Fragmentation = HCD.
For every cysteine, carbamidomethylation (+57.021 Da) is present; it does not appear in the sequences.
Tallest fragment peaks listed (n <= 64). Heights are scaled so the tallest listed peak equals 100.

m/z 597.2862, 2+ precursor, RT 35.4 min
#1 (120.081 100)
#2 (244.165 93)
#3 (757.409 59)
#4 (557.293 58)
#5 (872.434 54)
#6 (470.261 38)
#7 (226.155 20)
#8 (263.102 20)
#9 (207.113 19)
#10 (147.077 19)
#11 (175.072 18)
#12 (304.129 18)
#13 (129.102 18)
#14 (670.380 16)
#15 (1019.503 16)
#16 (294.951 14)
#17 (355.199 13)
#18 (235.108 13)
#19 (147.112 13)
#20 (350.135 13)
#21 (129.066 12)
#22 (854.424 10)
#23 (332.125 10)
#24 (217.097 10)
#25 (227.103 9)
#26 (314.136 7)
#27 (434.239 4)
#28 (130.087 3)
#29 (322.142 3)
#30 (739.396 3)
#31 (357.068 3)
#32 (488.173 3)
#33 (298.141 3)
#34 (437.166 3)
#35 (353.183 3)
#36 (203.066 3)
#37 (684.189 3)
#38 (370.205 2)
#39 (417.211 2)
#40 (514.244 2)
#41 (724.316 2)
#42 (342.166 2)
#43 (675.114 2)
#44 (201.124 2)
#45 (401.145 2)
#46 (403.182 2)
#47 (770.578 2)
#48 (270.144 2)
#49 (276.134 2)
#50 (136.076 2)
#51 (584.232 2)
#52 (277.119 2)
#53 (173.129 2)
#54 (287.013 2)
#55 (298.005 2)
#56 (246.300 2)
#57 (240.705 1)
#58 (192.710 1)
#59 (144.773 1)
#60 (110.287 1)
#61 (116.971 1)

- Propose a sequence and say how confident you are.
  SSFDSLSPEPK, 0.99

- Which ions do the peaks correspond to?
  y1 147.112, y2 244.165, y4 470.261, y5 557.293, y6 670.380, y7 757.409, y8 872.434, y9 1019.503, b2 175.072, b3 322.142, b4 437.166, b7 724.316, y1-H2O 129.102, y1-NH3 130.087, y2-H2O 226.155, y3-H2O 355.199, y5-H2O^2 270.144, y7-H2O 739.396, y7-H2O^2 370.205, y8-H2O 854.424, b3-H2O 304.129, a2 147.077, internal-SL-CO 173.129, internal-SL 201.124, internal-DS 203.066, internal-SF-CO 207.113, internal-SF-H2O 217.097, internal-PE 227.103, internal-SF 235.108, internal-FD 263.102, internal-SPE 314.136, internal-SFD-H2O 332.125, internal-SFD 350.135, internal-DSLS 403.182, F immonium 120.081

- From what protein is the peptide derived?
  Angiopoietin-related protein 3 (ANGPTL3, Q9Y5C1), residues 24 to 34.

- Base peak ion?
  m/z 120.081 = F immonium; the immonium ion of phenylalanine.